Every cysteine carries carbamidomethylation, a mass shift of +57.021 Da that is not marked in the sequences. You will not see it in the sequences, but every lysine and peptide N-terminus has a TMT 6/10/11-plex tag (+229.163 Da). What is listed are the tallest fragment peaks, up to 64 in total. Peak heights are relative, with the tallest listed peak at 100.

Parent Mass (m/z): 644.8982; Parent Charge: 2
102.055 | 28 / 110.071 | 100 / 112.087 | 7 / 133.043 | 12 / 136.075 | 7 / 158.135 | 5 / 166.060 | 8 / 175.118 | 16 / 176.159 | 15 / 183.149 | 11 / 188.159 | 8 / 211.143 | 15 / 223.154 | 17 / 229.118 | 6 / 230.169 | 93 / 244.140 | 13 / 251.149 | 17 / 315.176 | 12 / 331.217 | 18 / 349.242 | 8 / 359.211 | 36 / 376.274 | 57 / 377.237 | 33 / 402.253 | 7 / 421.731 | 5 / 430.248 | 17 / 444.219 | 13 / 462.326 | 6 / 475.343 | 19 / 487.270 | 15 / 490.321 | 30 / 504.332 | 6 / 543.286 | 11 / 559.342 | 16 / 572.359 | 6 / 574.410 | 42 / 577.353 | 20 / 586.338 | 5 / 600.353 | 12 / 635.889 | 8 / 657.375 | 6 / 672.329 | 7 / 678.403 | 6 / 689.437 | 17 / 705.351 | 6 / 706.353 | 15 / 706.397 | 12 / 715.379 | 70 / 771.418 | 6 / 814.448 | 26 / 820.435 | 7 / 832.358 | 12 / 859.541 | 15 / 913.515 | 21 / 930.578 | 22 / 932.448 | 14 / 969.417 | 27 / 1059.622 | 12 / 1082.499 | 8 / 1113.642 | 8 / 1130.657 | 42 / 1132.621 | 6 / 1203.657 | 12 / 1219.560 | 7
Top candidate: EAGLDVVK 99%
PTMs: only the fixed ones | Elemental formula: C52[13C]8H103N11[15N]2O17 | Theoretical neutral mass: 1287.7804 Da | Precursor mass error: +1.1 ppm | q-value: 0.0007 | Species: Nematostella vectensis | Measured neutral mass: 1287.782 Da
Fragment ions: 230.17 is whole tag, 715.38 is b5, 376.27 is y1, 574.41 is y3, 359.21 is b1, 102.06 is imm(E), 814.45 is b6, 930.58 is y7, 913.52 is b7, 475.34 is y2, 331.22 is a1, 689.44 is y4, 430.25 is b2, 859.54 is y6, 487.27 is b3, 600.35 is b4, 635.89 is p-H2O++, 402.25 is a2, 572.36 is a4

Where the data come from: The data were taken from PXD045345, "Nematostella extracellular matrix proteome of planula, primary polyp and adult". This sample is of Nematostella vectensis origin. The digestion used trypsin. MS used: Q Exactive.